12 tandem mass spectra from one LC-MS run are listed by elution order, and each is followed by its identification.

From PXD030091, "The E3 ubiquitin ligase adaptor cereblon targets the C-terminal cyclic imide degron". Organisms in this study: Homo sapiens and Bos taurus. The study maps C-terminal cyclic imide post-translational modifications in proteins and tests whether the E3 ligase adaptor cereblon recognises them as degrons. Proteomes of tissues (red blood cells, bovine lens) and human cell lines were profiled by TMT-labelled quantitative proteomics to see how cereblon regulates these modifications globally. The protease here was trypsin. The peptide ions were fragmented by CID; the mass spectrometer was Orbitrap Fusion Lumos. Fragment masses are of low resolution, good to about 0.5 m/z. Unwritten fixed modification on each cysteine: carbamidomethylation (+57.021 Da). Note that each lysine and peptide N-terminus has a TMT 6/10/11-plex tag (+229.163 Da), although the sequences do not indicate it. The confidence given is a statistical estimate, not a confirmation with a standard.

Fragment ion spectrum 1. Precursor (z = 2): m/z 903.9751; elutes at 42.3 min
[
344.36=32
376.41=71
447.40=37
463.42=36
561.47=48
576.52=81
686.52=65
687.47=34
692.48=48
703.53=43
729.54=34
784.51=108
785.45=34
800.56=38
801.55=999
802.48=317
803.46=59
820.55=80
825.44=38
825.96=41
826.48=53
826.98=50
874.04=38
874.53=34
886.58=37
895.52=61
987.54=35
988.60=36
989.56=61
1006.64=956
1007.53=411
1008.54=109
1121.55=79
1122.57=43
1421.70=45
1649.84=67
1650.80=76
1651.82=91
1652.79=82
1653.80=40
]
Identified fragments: y1 = 376.41; y2 = 447.40; y3 = 561.47; y4 = 692.48; y6 = 820.55; y7 = 1006.64; y8 = 1121.55; y10 = 1421.70; b3 = 686.52; b4 = 801.55; b5 = 987.54; y7-H2O = 988.60; y7-NH3 = 989.56; b4-NH3 = 784.51; b3+i = 687.47; b4-NH3+i = 785.45; b4+i = 802.48; y7+i = 1007.53; y8+i = 1122.57
Sequence: RYHDWGAMNAK [almost certain]
Elemental formula: C75[13C]8H125N21[15N]2O20S
Calculated mass: 1805.9401 Da
Mass error: -2.5 ppm
Explained intensity: 75%
Residues the ladder does not order: Y2-H3, G6-A7

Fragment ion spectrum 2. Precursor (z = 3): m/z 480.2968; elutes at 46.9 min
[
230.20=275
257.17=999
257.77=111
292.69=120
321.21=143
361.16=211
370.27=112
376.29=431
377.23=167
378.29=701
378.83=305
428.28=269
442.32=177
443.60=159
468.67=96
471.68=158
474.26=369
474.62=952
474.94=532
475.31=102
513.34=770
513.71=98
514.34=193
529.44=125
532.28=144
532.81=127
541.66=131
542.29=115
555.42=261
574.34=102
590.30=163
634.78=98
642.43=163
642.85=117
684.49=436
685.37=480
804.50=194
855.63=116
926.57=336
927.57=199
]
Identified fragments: y1 = 376.29; y2 = 513.34; y2^2 = 257.17; y3^2 = 292.69; y4^2 = 321.21; y5^2 = 378.29; b2 = 442.32; b3 = 555.42; b4 = 684.49; b6 = 855.63; b6^2 = 428.28; b7 = 926.57; b8^2 = 532.28; prec-H2O^3 = 474.62; b7+i = 927.57
Sequence: IVLENGAHK [almost certain]
Elemental formula: C59[13C]8H113N15[15N]2O17
Calculated mass: 1437.8709 Da
Mass error: -1.6 ppm
Explained intensity: 56%
Residues the ladder does not order: I1-V2

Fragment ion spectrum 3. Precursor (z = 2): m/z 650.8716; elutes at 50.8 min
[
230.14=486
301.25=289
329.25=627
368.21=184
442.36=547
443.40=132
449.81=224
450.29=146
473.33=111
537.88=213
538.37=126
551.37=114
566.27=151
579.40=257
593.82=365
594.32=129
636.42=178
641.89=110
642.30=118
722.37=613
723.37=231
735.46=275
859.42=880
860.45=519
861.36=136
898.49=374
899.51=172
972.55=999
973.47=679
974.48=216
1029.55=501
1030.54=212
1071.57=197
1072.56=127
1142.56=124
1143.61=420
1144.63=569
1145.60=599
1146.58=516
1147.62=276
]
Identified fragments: y4 = 566.27; y6 = 722.37; y7 = 859.42; y8 = 972.55; b1 = 329.25; b2 = 442.36; b3 = 579.40; b4 = 636.42; b5 = 735.46; b5^2 = 368.21; b6 = 898.49; b6^2 = 449.81; b7 = 1029.55; a1 = 301.25; a3 = 551.37; prec-H2O^2 = 641.89; b2+i = 443.40; y6+i = 723.37; y7+i = 860.45; b6+i = 899.51; y8+i = 973.47; b7+i = 1030.54
Sequence: VIHGVYMPR [almost certain]
Elemental formula: C57[13C]4H98N15[15N]O13S
Calculated mass: 1299.7325 Da
Mass error: -2.9 ppm
Explained intensity: 63%
Residues the ladder does not order: P8-R9

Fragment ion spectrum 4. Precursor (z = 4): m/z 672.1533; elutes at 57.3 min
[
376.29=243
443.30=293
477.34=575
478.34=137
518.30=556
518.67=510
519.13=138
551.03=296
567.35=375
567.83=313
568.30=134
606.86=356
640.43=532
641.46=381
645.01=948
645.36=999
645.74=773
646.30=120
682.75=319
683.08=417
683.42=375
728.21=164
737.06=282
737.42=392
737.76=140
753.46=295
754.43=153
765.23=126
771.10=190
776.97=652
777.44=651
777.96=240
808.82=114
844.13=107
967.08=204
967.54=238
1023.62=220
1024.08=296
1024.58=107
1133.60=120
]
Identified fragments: y1 = 376.29; y2 = 477.34; y3 = 640.43; y4 = 753.46; y8 = 1133.60; y8^2 = 567.35; b8^2 = 776.97; b9^3 = 551.03; b11^3 = 606.86; b12^2 = 967.54; b12^3 = 645.36; b13^2 = 1024.08; b13^3 = 683.08; b14^3 = 737.42; b15^3 = 771.10; b8^3 or y7^2 = 518.67; y2+i = 478.34; y4+i = 754.43
Sequence: VKGPKEPEPPADLYTK [almost certain]
Elemental formula: C113[13C]16H209N23[15N]4O33
Calculated mass: 2684.5924 Da
Mass error: -3.1 ppm
Explained intensity: 50%
Residues the ladder does not order: V1-E8, P10-A11

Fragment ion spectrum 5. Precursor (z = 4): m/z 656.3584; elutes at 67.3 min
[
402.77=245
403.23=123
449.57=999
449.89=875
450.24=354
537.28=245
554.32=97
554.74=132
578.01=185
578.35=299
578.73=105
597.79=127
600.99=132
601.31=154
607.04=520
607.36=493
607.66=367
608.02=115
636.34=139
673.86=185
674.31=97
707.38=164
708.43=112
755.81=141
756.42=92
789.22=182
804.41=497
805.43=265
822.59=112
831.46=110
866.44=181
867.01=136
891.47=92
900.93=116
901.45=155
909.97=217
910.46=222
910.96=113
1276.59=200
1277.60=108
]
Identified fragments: y4 = 537.28; y5 = 636.34; y6 = 707.38; y7 = 804.41; y7^2 = 402.77; y8 = 891.47; y12 = 1276.59; b7^2 = 673.86; b10^2 = 831.46; b10^3 = 554.32; b11^2 = 866.44; b11^3 = 578.01; b12^2 = 910.46; b12^3 = 607.04; b12-NH3^2 or b12-H2O^2 = 901.45; y7+i = 805.43; y12+i = 1277.60
Sequence: EYRKPVDWGAASPAVQSFR [highly likely]
Elemental formula: C114[13C]8H186N30[15N]2O32
Calculated mass: 2621.4120 Da
Mass error: -2.9 ppm
Explained intensity: 39%
Residues the ladder does not order: E1-D7, W8-A10, Q16-R19

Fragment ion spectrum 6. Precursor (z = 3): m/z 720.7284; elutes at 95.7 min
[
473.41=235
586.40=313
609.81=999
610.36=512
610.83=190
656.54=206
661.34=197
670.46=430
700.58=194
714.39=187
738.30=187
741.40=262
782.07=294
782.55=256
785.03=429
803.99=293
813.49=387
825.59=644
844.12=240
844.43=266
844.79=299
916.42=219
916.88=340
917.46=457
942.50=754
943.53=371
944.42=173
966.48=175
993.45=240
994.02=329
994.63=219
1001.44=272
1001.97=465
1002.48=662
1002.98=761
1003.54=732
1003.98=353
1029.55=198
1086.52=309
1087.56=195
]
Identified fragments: y10^2 = 609.81; y14^2 = 844.79; y16^2 = 916.88; b3 = 473.41; b4 = 586.40; b5 = 714.39; b6 = 813.49; b7 = 942.50; b8 = 1029.55; b9 = 1086.52; b16^2 = 994.02; y5-NH3 = 661.34; b7+i = 943.53; b9+i = 1087.56
Sequence: VGSIQVESGPWLAFERR [almost certain]
Elemental formula: C95[13C]4H155N26[15N]O27
Calculated mass: 2159.1690 Da
Mass error: -2.6 ppm
Explained intensity: 36%
Residues the ladder does not order: G2-S3, P10-R16

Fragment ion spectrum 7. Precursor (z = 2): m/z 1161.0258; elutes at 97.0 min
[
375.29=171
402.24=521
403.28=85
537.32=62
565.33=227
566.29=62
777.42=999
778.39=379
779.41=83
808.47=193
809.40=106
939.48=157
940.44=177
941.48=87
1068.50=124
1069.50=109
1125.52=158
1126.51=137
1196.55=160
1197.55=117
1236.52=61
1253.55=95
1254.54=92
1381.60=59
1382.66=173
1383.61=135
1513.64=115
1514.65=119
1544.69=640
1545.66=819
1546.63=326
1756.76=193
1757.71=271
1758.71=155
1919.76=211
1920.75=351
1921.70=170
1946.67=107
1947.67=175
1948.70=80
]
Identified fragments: y3 = 375.29; y7 = 808.47; y8 = 939.48; y9 = 1125.52; y10 = 1253.55; y11 = 1381.60; y12 = 1544.69; y14 = 1756.76; y15 = 1919.76; b2 = 402.24; b3 = 565.33; b5 = 777.42; b6 = 940.44; b7 = 1068.50; b8 = 1196.55; b9 = 1382.66; b10 = 1513.64; y10-NH3 = 1236.52; a3 = 537.32; b2+i = 403.28; b3+i = 566.29; b5+i = 778.39; y7+i = 809.40; b6+i = 941.48; y9+i = 1126.51; b8+i = 1197.55; y10+i = 1254.54; b9+i = 1383.61; b10+i = 1514.65
Sequence: GDYPDYQQWMGFNDSIR [almost certain]
Elemental formula: C101[13C]4H146N25[15N]O32S
Calculated mass: 2320.0422 Da
Mass error: -2.2 ppm
Explained intensity: 69%
Residues the ladder does not order: G1-D2, P4-D5, G11-D14, S15-R17

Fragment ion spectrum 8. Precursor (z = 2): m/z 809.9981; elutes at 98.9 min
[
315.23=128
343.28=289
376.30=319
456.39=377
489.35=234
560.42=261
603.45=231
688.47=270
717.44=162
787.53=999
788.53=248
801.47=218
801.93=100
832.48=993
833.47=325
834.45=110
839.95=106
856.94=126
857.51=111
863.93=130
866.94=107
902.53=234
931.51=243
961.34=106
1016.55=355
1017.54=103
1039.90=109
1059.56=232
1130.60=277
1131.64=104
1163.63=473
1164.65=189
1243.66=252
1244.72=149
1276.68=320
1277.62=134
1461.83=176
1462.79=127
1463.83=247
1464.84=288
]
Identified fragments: y1 = 376.30; y2 = 489.35; y3 = 560.42; y4 = 688.47; y5 = 787.53; y6 = 902.53; y7 = 1016.55; y8 = 1163.63; y9 = 1276.68; b1 = 343.28; b2 = 456.39; b3 = 603.45; b4 = 717.44; b5 = 832.48; b6 = 931.51; b7 = 1059.56; b8 = 1130.60; b9 = 1243.66; a1 = 315.23; prec-NH3^2 = 801.93; y5+i = 788.53; b5+i = 833.47; y7+i = 1017.54; b8+i = 1131.64; y8+i = 1164.65; b9+i = 1244.72; y9+i = 1277.62
Sequence: LLFNDVQALK [almost certain]
Elemental formula: C70[13C]8H129N15[15N]2O19
Calculated mass: 1617.9860 Da
Mass error: -2.7 ppm
Explained intensity: 80%
Residues the ladder does not order: none

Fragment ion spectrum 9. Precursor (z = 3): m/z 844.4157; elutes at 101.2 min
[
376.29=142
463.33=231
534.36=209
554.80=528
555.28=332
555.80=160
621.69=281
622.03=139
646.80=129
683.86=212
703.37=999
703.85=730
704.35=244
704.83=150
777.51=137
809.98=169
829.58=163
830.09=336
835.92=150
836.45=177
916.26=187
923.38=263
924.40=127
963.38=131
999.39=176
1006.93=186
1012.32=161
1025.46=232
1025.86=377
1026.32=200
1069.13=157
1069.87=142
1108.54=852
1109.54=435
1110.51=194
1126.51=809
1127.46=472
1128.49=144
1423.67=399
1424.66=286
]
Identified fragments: y1 = 376.29; y2 = 463.33; y3 = 534.36; y5 = 777.51; y8 = 1108.54; y8^2 = 554.80; y11^2 = 703.85; b6 = 963.38; b7 = 1126.51; b10 = 1423.67; b15^2 = 999.39; y17-H2O^2 = 1069.13; b16-H2O^2 = 1025.86; y8+i = 1109.54; b7+i = 1127.46; b10+i = 1424.66
Sequence: FELNDDYPSLPSM[Oxidation]GWASK [highly likely]
Elemental formula: C109[13C]8H173N23[15N]2O35S
Calculated mass: 2530.2456 Da
Mass error: -8.0 ppm
Explained intensity: 53%
Residues the ladder does not order: F1-D6, P8-L10, P11-M13, G14-W15

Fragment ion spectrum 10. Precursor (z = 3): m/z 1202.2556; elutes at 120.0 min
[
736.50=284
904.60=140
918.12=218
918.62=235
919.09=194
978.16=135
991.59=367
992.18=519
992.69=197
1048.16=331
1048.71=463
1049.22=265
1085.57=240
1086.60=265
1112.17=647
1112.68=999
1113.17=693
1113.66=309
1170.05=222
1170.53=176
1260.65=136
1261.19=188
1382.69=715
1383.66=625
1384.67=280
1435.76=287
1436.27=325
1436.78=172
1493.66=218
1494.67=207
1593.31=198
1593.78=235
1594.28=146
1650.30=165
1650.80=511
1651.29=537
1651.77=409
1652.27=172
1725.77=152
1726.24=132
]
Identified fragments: y6 = 736.50; y9 = 1085.57; y12 = 1382.69; b8 = 1086.60; b13^2 = 918.12; b14^2 = 991.59; b15^2 = 1048.16; b16^2 = 1112.17; b26^2 = 1650.80; y13-NH3 = 1493.66; y12+i = 1383.66; y13-NH3+i = 1494.67
Sequence: LECGGGPWGNKGYFIQPTVFSDVTDDMR [highly likely]
Elemental formula: C155[13C]8H244N38[15N]2O48S2
Calculated mass: 3603.7532 Da
Mass error: -2.3 ppm
Explained intensity: 36%
Residues the ladder does not order: L1-W8, G9-Y13, P17-V19, F20-D22, V23-D26, M27-R28

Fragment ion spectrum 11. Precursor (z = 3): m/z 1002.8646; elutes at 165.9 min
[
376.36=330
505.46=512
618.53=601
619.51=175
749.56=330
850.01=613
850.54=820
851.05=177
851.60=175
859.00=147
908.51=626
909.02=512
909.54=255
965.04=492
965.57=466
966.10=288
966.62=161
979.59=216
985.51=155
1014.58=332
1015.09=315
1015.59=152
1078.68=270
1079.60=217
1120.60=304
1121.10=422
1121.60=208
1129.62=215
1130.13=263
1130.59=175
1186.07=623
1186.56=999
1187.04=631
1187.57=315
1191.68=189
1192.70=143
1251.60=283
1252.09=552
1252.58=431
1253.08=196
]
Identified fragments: y1 = 376.36; y2 = 505.46; y3 = 618.53; y4 = 749.56; y5 = 850.54; y6 = 979.59; y7 = 1078.68; y8 = 1191.68; b13^2 = 859.00; b14^2 = 908.51; b15^2 = 965.04; b16^2 = 1014.58; b18^2 = 1129.62; b20^2 = 1252.09; b13-H2O^2 = 850.01; b18-H2O^2 = 1120.60; y3+i = 619.51; y7+i = 1079.60; y8+i = 1192.70
Sequence: FSTESIQTYEETAVIVETMIEK [highly likely]
Elemental formula: C128[13C]8H218N26[15N]2O45S
Calculated mass: 3005.5561 Da
Mass error: +5.3 ppm
Explained intensity: 50%
Residues the ladder does not order: F1-A13

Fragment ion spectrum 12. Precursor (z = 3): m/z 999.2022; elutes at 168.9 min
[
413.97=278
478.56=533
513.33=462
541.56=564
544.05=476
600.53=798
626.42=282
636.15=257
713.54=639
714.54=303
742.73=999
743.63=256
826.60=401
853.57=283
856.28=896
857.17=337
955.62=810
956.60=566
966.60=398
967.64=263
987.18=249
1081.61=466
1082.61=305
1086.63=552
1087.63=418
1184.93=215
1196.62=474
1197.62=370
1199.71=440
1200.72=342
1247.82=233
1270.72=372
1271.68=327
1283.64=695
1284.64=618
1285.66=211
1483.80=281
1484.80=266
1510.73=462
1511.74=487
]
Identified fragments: y7 = 713.54; y11 = 1184.93; y17^3 = 600.53; y7+i = 714.54
Sequence: GDFSSRM[Oxidation]GGGSIEVSVPRFAVGIVIGR [highly likely]
Elemental formula: C128[13C]4H216N37[15N]O39S
Calculated mass: 2994.5912 Da
Mass error: -2.1 ppm
Explained intensity: 11%
Residues the ladder does not order: G1-G10, S11-V16, P17-A20, V21-R27